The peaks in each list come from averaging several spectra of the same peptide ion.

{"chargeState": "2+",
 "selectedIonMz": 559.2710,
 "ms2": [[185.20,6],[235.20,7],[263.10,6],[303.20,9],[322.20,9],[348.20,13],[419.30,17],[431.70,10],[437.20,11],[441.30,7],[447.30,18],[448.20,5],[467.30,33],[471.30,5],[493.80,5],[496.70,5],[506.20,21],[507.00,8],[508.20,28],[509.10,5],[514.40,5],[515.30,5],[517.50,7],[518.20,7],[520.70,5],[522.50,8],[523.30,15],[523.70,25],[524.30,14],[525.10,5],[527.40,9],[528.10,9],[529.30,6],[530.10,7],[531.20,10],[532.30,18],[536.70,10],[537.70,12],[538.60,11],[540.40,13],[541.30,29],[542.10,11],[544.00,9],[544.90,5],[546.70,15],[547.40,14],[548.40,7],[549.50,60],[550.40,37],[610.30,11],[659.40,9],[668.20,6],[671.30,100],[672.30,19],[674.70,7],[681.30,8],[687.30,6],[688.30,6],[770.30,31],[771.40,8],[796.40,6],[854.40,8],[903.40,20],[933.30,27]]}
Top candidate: LAYVYADM[Oxidation]R
Probability: 99%
Modified residues: oxidation on M8; Calculated monoisotopic mass: 1116.5274 Da; Taxon: Schizosaccharomyces pombe
Ions assigned:
ion	m/z
y2	322.20
y3	437.20
y4	508.20
y5	671.30
y6	770.30
y7	933.30
y7 2+	467.30
b2	185.20
b3	348.20
b4	447.30
b5	610.30
b6	681.30
b7	796.40
b4 isotope	448.20
y4 isotope	509.10
y5 isotope	672.30
y6 isotope	771.40

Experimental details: The origin of the sample is Schizosaccharomyces pombe. Fragmented by CID. Fragment m/z values are accurate only to about 0.5.